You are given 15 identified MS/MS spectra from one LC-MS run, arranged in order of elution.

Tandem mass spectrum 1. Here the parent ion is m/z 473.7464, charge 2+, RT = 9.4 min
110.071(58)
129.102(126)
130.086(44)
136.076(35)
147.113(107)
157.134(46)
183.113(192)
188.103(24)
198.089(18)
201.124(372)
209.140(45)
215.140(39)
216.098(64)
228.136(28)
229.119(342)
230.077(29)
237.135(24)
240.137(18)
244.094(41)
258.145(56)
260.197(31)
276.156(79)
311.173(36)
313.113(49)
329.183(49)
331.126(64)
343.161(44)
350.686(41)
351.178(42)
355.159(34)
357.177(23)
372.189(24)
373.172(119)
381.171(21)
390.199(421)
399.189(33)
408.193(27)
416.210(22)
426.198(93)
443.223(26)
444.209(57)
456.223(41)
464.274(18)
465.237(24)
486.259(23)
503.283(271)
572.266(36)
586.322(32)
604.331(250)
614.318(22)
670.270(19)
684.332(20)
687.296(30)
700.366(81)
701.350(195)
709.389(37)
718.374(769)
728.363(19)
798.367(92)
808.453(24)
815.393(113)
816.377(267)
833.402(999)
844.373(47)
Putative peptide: LDNTINEK, 99%
Theoretical neutral mass: 945.4767 Da; Precursor error: +1.6 ppm; Explained intensity: 85%
Explained peaks: 129.102 is y1-H2O, 130.086 is y1-NH3, 147.113 is y1, 188.103 is NT-CO internal, 198.089 is NT-H2O internal, 201.124 is a2, 215.140 is TI internal, 216.098 is NT internal, 228.136 is IN internal, 229.119 is b2, 230.077 is DN internal, 244.094 is NE internal, 258.145 is y2-H2O, 276.156 is y2, 311.173 is NTI-H2O internal, 313.113 is DNT-H2O internal, 329.183 is NTI internal, 331.126 is DNT internal, 343.161 is b3, 350.686 is y6-H2O²⁺, 351.178 is y6-NH3²⁺, 357.177 is INE internal, 372.189 is y3-H2O, 373.172 is y3-NH3, 390.199 is y3, 426.198 is b4-H2O, 443.223 is NTIN internal, 444.209 is b4, 465.237 is precursor-NH3²⁺, 486.259 is y4-NH3, 503.283 is y4, 586.322 is y5-H2O, 604.331 is y5, 700.366 is y6-H2O, 701.350 is y6-NH3, 718.374 is y6, 815.393 is y7-H2O, 816.377 is y7-NH3, 833.402 is y7

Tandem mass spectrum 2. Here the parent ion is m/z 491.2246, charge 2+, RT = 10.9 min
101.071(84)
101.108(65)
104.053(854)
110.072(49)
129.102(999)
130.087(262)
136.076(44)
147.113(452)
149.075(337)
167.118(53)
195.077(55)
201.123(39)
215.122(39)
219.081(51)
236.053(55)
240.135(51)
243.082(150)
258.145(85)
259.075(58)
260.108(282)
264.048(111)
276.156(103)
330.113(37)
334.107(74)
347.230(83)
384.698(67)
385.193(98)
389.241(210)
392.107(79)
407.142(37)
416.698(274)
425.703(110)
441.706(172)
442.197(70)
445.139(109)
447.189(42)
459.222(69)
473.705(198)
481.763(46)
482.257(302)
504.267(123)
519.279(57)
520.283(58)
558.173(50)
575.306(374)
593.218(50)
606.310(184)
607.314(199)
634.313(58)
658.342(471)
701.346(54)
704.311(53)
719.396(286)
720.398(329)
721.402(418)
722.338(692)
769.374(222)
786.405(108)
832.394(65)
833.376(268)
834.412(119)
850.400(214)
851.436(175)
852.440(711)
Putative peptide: MQM(+15.99)ADLEK, 99%
Theoretical neutral mass: 980.4307 Da; Precursor error: +4.0 ppm; Explained intensity: 55%
Explained peaks: 101.071 is Imm-Q, 101.108 is Imm-K, 104.053 is Imm-M, 129.102 is y1-H2O, 130.087 is y1-NH3, 147.113 is y1, 243.082 is b2-NH3, 258.145 is y2-H2O, 260.108 is b2, 276.156 is y2, 334.107 is M(+15.99)AD internal, 389.241 is y3, 407.142 is b3, 416.698 is y7-H2O²⁺, 425.703 is y7²⁺, 447.189 is M(+15.99)ADL internal, 459.222 is precursor-CH4SO²⁺, 504.267 is y4, 575.306 is y5, 658.342 is y6-CH4SO, 722.338 is y6, 786.405 is y7-CH4SO, 832.394 is y7-H2O, 833.376 is y7-NH3, 850.400 is y7
Likely also present: KMISGDSLK, 2+, precursor 489.77. Ions: 347.230 is y3, 519.279 is y5, 606.310 is y6, 719.396 is y7

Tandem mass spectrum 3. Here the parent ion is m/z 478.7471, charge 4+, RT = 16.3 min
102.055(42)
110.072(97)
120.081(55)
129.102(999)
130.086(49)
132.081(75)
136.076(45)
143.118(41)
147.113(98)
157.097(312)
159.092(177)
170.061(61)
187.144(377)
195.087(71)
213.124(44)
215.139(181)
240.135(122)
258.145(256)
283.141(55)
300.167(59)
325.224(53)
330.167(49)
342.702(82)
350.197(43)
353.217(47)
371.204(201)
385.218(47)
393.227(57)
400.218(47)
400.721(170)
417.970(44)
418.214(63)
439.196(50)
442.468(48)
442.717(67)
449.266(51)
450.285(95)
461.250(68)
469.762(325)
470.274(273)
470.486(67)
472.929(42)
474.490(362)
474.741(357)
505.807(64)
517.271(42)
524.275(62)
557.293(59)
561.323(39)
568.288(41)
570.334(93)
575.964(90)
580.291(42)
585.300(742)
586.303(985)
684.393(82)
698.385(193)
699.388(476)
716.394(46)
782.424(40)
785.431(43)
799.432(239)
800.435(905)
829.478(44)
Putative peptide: WGHVKEQFDTPHFRK, 90%
Theoretical neutral mass: 1910.9540 Da; Precursor error: +2.8 ppm; Explained intensity: 27%
Explained peaks: 102.055 is Imm-E, 110.072 is Imm-H, 120.081 is Imm-F, 129.102 is y1-H2O, 130.086 is y1-NH3, 147.113 is y1, 159.092 is Imm-W, 342.702 is y5²⁺, 393.227 is y6²⁺, 417.970 is y13⁴⁺, 450.285 is y3, 474.490 is precursor-NH3⁴⁺, 474.741 is precursor-NH3⁴⁺ 13C, 524.275 is y8²⁺, 575.964 is y14³⁺, 684.393 is y5, 785.431 is y6

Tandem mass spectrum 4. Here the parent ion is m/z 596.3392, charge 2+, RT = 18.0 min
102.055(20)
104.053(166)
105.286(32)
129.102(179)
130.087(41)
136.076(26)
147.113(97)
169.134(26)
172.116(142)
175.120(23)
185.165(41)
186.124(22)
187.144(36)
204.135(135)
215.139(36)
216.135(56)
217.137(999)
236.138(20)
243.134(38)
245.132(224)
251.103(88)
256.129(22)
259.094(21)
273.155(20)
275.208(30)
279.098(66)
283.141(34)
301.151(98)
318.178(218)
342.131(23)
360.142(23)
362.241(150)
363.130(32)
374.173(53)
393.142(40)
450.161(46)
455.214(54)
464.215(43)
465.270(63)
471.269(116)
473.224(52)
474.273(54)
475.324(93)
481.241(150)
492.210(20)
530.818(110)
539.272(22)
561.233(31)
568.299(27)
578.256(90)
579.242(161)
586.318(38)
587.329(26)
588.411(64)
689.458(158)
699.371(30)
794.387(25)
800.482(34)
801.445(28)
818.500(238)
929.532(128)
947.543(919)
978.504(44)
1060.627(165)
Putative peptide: MIEETLISKK, 99%
Theoretical neutral mass: 1190.6581 Da; Precursor error: +4.9 ppm; Explained intensity: 68%
Explained peaks: 102.055 is Imm-E, 104.053 is Imm-M, 129.102 is y1-H2O, 130.087 is y1-NH3, 147.113 is y1, 187.144 is TL-CO internal, 215.139 is TL internal, 216.135 is SK internal, 217.137 is a2, 243.134 is IE internal, 245.132 is b2, 259.094 is EE internal, 275.208 is y2, 342.131 is EET-H2O internal, 360.142 is EET internal, 362.241 is y3, 374.173 is b3, 465.270 is y8-H2O²⁺, 473.224 is IEET internal, 474.273 is y8²⁺, 475.324 is y4, 530.818 is y9²⁺, 587.329 is precursor-H2O²⁺, 588.411 is y5, 689.458 is y6, 800.482 is y7-H2O, 818.500 is y7, 929.532 is y8-H2O, 947.543 is y8, 1060.627 is y9

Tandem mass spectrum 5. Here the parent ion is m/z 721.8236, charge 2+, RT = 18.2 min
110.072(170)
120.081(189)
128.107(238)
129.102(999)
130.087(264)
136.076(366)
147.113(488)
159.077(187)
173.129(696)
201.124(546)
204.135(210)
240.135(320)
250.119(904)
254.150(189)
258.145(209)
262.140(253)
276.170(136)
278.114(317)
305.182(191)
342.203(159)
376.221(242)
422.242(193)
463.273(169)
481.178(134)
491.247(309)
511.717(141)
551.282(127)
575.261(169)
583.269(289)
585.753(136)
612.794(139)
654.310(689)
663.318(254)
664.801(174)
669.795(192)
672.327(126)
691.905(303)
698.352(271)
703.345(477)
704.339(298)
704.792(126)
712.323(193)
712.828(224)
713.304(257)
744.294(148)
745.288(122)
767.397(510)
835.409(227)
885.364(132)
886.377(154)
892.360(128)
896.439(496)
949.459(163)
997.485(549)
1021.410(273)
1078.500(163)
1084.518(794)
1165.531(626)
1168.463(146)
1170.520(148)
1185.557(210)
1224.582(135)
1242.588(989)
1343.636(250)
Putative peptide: NYSENHFEFQK, 99%
Theoretical neutral mass: 1441.6262 Da; Precursor error: +4.4 ppm; Explained intensity: 37%
Explained peaks: 110.072 is Imm-H, 120.081 is Imm-F, 129.102 is y1-H2O, 130.087 is y1-NH3, 136.076 is Imm-Y, 147.113 is y1, 250.119 is a2, 258.145 is y2-NH3, 278.114 is b2, 422.242 is y3, 551.282 is y4, 583.269 is y9²⁺, 664.801 is y10²⁺, 698.352 is y5, 713.304 is precursor-NH3²⁺, 745.288 is b6, 835.409 is y6, 892.360 is b7, 949.459 is y7, 1021.410 is b8, 1078.500 is y8, 1165.531 is y9, 1168.463 is b9

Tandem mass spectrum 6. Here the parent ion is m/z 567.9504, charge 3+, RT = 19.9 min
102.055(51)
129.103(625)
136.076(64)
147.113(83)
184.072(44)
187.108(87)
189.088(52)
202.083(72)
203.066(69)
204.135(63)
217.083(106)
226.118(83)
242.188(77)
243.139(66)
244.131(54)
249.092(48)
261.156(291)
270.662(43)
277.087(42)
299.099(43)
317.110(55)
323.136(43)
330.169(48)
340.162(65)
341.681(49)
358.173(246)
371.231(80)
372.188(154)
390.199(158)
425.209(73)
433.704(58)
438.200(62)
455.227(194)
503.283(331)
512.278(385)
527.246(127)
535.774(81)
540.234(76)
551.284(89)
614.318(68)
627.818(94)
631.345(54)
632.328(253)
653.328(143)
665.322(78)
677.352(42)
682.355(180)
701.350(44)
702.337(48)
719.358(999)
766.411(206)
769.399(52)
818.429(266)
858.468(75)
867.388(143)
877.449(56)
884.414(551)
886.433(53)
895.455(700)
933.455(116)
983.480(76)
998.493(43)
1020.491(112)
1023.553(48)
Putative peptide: KNDPLNSDVSEIENK, 99%
Theoretical neutral mass: 1700.8217 Da; Precursor error: +4.5 ppm; Explained intensity: 70%
Explained peaks: 102.055 is Imm-E, 129.103 is y1-H2O, 147.113 is y1, 184.072 is NS-H2O internal, 187.108 is VS internal, 189.088 is SE-CO internal, 202.083 is NS internal, 203.066 is SD internal, 217.083 is SE internal, 226.118 is b2-NH3, 243.139 is y4-H2O²⁺, 244.131 is y2-NH3, 261.156 is y2, 299.099 is NSD-H2O internal, 317.110 is NSD internal, 330.169 is SEI internal, 340.162 is b3-H2O, 341.681 is b6²⁺, 358.173 is b3, 372.188 is y3-H2O, 390.199 is y3, 433.704 is b8-H2O²⁺, 438.200 is b4-NH3, 455.227 is b4, 503.283 is y4, 527.246 is b10-NH3²⁺, 551.284 is b5-NH3, 614.318 is y5-H2O, 632.328 is y5, 665.322 is b6-NH3, 682.355 is b6, 701.350 is y6-H2O, 702.337 is y6-NH3, 719.358 is y6, 818.429 is y7, 867.388 is b8-NH3, 884.414 is b8, 933.455 is y8, 983.480 is b9, 1020.491 is y9
Likely also present: IKELLDSYR, 2+, precursor 568.82. Ions: 242.188 is b2, 371.231 is b3, 653.328 is y5, 766.411 is y6, 895.455 is y7, 1023.553 is y8

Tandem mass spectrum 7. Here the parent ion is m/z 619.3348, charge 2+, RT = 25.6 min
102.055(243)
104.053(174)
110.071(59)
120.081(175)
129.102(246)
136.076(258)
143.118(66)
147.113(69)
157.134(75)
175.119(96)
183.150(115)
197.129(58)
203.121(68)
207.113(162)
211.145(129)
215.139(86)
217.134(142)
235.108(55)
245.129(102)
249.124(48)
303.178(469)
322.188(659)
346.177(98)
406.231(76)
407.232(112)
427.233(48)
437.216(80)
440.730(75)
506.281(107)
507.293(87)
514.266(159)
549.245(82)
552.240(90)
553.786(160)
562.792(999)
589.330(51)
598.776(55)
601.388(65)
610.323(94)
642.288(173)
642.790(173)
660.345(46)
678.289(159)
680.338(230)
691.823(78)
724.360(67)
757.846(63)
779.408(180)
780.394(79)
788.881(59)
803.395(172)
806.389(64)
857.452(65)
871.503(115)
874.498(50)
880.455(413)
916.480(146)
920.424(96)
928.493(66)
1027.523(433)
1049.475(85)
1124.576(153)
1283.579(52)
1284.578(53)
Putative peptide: IPFTVKDDFR, 99%
Theoretical neutral mass: 1236.6503 Da; Precursor error: +3.9 ppm; Explained intensity: 52%
Explained peaks: 120.081 is Imm-F, 175.119 is y1, 183.150 is a2, 211.145 is b2, 217.134 is PF-CO internal, 245.129 is PF internal, 249.124 is FT internal, 322.188 is y2, 346.177 is PFT internal, 437.216 is y3, 440.730 is y7²⁺, 514.266 is y8²⁺, 552.240 is y4, 553.786 is y9-H2O²⁺, 562.792 is y9²⁺, 610.323 is precursor-H2O²⁺, 680.338 is y5, 779.408 is y6, 880.455 is y7, 916.480 is b8, 1027.523 is y8, 1124.576 is y9
Likely also present: IAGRESKDAIYNEEMVSFENKEMDQR, 5+, precursor 618.69. Ions: 303.178 is y2, 549.245 is y4, 678.289 is y5, 806.389 is y6, 857.452 is b8, 920.424 is y7, 928.493 is b9, 1049.475 is y8, 1283.579 is y10

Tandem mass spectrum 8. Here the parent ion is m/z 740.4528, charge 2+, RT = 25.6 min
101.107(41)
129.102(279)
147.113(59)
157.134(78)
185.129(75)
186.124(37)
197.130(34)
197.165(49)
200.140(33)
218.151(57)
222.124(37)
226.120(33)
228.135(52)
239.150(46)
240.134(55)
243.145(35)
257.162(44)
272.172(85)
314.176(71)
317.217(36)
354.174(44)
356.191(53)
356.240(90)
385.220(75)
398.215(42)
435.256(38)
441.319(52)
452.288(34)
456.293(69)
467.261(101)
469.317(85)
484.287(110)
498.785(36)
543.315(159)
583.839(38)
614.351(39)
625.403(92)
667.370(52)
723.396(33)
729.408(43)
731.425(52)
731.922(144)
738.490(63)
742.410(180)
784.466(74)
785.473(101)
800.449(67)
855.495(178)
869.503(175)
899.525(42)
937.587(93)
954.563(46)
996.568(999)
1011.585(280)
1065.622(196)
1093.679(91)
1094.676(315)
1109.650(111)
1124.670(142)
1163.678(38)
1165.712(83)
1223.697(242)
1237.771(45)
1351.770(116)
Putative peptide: KKNLPVANMIVPR, 90%
Theoretical neutral mass: 1478.8755 Da; Precursor error: +10.5 ppm; Explained intensity: 30%
Explained peaks: 101.107 is a1, 272.172 is y2, 498.785 is b9²⁺, 729.408 is y6, 731.922 is precursor-NH3²⁺, 800.449 is y7, 899.525 is y8, 996.568 is b9, 1109.650 is b10, 1223.697 is y11, 1351.770 is y12

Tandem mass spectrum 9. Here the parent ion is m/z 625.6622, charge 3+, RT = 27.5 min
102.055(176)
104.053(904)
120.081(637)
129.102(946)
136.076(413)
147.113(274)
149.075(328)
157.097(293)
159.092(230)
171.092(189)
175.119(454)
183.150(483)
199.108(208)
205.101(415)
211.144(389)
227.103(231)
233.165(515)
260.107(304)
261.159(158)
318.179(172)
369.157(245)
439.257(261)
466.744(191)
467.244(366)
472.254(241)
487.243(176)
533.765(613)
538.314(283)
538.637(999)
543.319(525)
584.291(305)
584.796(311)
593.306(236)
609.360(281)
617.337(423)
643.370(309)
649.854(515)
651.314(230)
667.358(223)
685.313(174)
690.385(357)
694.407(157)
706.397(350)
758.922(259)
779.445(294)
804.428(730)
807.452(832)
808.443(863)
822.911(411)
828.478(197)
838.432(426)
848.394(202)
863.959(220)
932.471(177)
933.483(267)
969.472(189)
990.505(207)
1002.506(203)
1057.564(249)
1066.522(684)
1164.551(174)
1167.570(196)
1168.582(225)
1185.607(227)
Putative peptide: MQGFILQNDGKHFALR, 99%
Theoretical neutral mass: 1873.9621 Da; Precursor error: +1.4 ppm; Explained intensity: 28%
Explained peaks: 104.053 is Imm-M, 120.081 is Imm-F, 175.119 is y1, 260.107 is b2, 472.254 is y8²⁺, 584.796 is y10-NH3²⁺, 593.306 is y10²⁺, 643.370 is y5, 649.854 is y11²⁺, 706.397 is y12²⁺, 808.443 is y14²⁺, 828.478 is y7, 863.959 is y15-NH3²⁺, 932.471 is b8, 1057.564 is y9, 1168.582 is y10-NH3, 1185.607 is y10

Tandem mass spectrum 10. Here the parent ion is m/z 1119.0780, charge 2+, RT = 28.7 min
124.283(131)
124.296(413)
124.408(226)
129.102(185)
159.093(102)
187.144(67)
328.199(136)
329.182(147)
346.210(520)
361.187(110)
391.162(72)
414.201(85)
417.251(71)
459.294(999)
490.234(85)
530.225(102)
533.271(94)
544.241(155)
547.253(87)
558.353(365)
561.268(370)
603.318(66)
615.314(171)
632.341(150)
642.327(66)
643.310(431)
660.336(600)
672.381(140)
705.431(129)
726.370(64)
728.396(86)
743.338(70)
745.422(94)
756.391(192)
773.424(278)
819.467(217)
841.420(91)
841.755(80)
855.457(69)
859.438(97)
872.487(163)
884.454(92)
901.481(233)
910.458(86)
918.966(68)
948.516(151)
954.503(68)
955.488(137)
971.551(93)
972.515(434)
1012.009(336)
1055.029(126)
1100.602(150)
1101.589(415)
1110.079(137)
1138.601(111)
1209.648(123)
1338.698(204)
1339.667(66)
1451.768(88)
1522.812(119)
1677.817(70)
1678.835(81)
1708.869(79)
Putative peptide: TIWQGEAIEAGKNLEMYRK, 99%
Theoretical neutral mass: 2236.1310 Da; Precursor error: +4.7 ppm; Explained intensity: 17%
Explained peaks: 129.102 is y1-H2O, 159.093 is Imm-W, 187.144 is a2, 726.370 is y5, 756.391 is b14²⁺, 910.458 is y16-NH3²⁺, 918.966 is y16²⁺, 1012.009 is y17²⁺, 1110.079 is precursor-H2O²⁺, 1138.601 is y9, 1209.648 is y10, 1338.698 is y11, 1451.768 is y12, 1522.812 is y13, 1708.869 is y15

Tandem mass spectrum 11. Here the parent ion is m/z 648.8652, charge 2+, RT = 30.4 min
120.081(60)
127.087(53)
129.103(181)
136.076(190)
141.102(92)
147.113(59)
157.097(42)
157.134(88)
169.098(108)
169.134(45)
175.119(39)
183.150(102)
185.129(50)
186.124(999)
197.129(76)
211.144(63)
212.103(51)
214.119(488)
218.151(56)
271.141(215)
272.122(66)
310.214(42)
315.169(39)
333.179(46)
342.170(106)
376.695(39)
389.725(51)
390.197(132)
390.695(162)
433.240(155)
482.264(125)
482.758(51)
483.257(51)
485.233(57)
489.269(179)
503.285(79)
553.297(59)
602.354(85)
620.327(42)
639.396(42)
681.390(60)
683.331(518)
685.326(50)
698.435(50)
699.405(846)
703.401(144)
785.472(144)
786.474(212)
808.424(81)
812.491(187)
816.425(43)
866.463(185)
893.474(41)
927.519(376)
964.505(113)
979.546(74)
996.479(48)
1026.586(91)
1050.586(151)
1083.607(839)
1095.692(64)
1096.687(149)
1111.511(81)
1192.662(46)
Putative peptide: NVGVDIPIVGDAK, 99%
Theoretical neutral mass: 1295.7085 Da; Precursor error: +5.6 ppm; Explained intensity: 59%
Explained peaks: 129.103 is y1-H2O, 147.113 is y1, 157.097 is VG internal, 183.150 is IP-CO internal, 186.124 is a2, 211.144 is IP internal, 214.119 is b2, 218.151 is y2, 271.141 is b3, 272.122 is GVD internal, 310.214 is PIV internal, 315.169 is y3-H2O, 333.179 is y3, 390.197 is y4, 482.264 is PIVGD internal, 485.233 is b5, 489.269 is y5, 553.297 is PIVGDA internal, 602.354 is y6, 681.390 is y7-H2O, 699.405 is y7, 812.491 is y8, 927.519 is y9, 1026.586 is y10, 1083.607 is y11
Likely also present: SPMRPNPIALYTVNIEK, 3+, precursor 648.36. Ions: 503.285 is y4, 683.331 is b6, 703.401 is y6, 866.463 is y7, 893.474 is b8, 964.505 is b9, 979.546 is y8, 1050.586 is y9

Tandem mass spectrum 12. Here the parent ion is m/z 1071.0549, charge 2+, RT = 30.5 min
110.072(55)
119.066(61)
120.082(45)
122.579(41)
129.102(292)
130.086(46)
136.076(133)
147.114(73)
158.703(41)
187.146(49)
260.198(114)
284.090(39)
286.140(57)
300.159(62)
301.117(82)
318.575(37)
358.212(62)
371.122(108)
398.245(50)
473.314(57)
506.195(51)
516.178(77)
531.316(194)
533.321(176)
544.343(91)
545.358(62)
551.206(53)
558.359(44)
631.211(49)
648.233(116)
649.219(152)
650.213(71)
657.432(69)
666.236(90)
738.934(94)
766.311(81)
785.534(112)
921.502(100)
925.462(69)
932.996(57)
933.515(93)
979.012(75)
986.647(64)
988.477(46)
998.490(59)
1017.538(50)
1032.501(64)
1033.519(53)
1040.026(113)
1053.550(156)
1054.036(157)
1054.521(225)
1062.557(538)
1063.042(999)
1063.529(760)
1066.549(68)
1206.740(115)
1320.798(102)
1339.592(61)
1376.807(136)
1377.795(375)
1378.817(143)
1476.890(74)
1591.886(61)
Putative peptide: QGDSYDVGNGYTVKIANVLK, 99%
Theoretical neutral mass: 2140.0800 Da; Precursor error: +7.1 ppm; Explained intensity: 30%
Explained peaks: 129.102 is y1-H2O, 130.086 is y1-NH3, 136.076 is Imm-Y, 147.114 is y1, 260.198 is y2, 284.090 is b3-NH3, 301.117 is b3, 371.122 is b4-NH3, 473.314 is y4, 544.343 is y5, 551.206 is b5, 648.233 is b6-H2O, 649.219 is b6-NH3, 657.432 is y6, 666.236 is b6, 785.534 is y7, 998.490 is y19-NH3²⁺, 1062.557 is precursor-NH3²⁺, 1376.807 is y13

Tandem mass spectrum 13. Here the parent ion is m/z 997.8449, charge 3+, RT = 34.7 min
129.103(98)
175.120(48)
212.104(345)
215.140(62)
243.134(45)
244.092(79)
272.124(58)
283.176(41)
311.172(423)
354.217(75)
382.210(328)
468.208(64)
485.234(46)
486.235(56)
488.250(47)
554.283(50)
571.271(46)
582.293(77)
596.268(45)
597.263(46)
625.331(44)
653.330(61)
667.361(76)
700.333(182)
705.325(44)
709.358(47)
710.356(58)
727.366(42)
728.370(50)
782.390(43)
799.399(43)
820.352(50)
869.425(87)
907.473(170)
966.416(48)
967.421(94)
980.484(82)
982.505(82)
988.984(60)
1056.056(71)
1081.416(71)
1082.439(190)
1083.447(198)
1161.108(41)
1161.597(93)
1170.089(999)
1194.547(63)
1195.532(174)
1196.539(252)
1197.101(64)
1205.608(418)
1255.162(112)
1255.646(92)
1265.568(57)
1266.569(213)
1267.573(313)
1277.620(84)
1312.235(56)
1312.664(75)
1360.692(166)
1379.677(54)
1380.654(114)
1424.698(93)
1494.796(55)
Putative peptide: DGVPNVAPMGANQFVGDKLVISDNFMKK, 90%
Theoretical neutral mass: 2990.4994 Da; Precursor error: +4.5 ppm; Explained intensity: 49%
Explained peaks: 129.103 is y1-H2O, 272.124 is b3, 311.172 is VPN internal, 382.210 is PNVA internal, 582.293 is b6, 625.331 is a7, 653.330 is b7, 667.361 is y5, 782.390 is y6, 869.425 is y7, 907.473 is y25³⁺, 982.505 is y8, 1056.056 is y19²⁺, 1161.108 is y21-H2O²⁺, 1161.597 is y21-NH3²⁺, 1170.089 is y21²⁺, 1197.101 is y22-NH3²⁺, 1205.608 is y22²⁺, 1255.162 is y23²⁺, 1360.692 is y25²⁺, 1380.654 is b14-H2O, 1494.796 is y13

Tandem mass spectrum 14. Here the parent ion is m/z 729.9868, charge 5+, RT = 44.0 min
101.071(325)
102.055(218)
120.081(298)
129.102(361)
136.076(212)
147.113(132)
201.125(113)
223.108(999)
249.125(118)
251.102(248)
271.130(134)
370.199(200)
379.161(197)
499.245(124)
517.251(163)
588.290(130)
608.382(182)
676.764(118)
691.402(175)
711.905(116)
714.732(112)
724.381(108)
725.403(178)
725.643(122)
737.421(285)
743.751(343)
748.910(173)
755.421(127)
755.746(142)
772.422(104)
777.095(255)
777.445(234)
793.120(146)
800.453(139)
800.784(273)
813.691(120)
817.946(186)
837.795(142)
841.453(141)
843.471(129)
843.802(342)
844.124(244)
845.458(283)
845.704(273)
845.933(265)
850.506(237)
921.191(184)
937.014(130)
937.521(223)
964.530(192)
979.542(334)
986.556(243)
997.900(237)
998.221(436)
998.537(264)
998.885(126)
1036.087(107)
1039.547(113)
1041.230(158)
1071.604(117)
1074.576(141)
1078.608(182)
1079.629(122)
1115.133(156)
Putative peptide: SYQFETESNALIGKKIGDEISGSIVELEGYKLK, 90%
Theoretical neutral mass: 3644.8825 Da; Precursor error: +4.1 ppm; Explained intensity: 36%
Explained peaks: 101.071 is Imm-Q, 102.055 is Imm-E, 120.081 is Imm-F, 129.102 is y1-H2O, 136.076 is Imm-Y, 147.113 is y1, 223.108 is a2, 251.102 is b2, 379.161 is b3, 608.382 is y5, 711.905 is y13²⁺, 737.421 is y6, 850.506 is y7, 921.191 is y26³⁺, 979.542 is y8, 997.900 is y28³⁺, 1078.608 is y9

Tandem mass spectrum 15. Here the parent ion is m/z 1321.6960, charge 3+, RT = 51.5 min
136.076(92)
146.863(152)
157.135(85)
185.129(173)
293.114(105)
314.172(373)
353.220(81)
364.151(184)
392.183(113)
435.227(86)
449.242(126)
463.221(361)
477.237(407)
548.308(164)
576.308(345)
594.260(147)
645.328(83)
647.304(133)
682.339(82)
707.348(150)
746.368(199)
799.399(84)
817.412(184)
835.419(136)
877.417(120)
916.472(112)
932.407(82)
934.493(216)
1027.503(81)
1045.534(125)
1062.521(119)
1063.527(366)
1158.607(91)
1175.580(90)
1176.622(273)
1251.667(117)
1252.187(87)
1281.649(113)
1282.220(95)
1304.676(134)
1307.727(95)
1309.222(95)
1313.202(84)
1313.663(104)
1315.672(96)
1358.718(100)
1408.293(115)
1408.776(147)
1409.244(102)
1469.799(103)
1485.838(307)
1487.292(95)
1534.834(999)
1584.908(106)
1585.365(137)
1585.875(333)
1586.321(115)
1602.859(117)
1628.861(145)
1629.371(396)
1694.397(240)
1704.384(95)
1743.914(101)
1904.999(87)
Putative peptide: IAEYVMSTPGVVVDDEVIFEGKVPSVEEIKNELSKL, 90%
Theoretical neutral mass: 3962.0486 Da; Precursor error: +4.4 ppm; Explained intensity: 55%
Explained peaks: 136.076 is Imm-Y, 157.135 is a2, 185.129 is b2, 314.172 is b3, 353.220 is PGVV internal, 364.151 is AEY internal, 392.183 is EYV internal, 449.242 is a4, 463.221 is AEYV internal, 477.237 is b4, 548.308 is a5, 576.308 is b5, 707.348 is b6, 877.417 is b8-H2O, 1251.667 is y22²⁺, 1315.672 is precursor-H2O³⁺, 1358.718 is y24²⁺, 1485.838 is y13, 1534.834 is y28²⁺, 1584.908 is y14, 1585.365 is y29²⁺, 1585.875 is y29²⁺ 13C, 1628.861 is y30²⁺, 1629.371 is y30²⁺ 13C, 1694.397 is y31²⁺, 1743.914 is y32²⁺

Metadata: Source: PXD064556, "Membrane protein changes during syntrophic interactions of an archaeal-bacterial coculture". Species in the dataset: Nitratidesulfovibrio vulgaris str. Hildenborough and Methanococcus maripaludis S2. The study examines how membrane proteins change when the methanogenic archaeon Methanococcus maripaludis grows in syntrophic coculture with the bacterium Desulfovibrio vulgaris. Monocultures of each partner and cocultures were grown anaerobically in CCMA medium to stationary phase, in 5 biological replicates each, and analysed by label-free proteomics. Sample conditions: treatment: monoculture; material: whole cells; medium: CCMA medium, anaerobic, 37 °C; time: stationary phase. The enzyme used for digestion was trypsin. For these measurements the instrument was Orbitrap Exploris 480 and fragmentation was done by HCD.